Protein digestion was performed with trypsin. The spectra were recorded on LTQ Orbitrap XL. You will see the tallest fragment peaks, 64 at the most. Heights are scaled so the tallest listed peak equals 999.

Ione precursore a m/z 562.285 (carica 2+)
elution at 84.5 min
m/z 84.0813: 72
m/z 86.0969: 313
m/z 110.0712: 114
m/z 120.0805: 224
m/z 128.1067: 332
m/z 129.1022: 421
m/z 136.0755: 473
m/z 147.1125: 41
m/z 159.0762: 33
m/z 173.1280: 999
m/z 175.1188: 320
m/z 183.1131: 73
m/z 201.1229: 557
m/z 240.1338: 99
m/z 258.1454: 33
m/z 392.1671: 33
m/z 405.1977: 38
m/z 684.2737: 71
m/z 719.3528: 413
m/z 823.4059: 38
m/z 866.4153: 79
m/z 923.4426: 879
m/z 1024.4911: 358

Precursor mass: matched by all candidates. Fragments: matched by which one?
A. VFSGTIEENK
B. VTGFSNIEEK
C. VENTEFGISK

B fits best.

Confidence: almost certain
Identified fragments:
  84.0813 imm. K-NH3
  86.0969 imm. L/I
  120.0805 imm. F
  129.1022 y1-H2O
  147.1125 y1
  159.0762 int(TG)
  173.1280 a2
  183.1131 b2-H2O
  201.1229 b2
  240.1338 b3-H2O
  258.1454 b3
  405.1977 y3
  719.3528 y6
  866.4153 y7
  923.4426 y8
  1024.4911 y9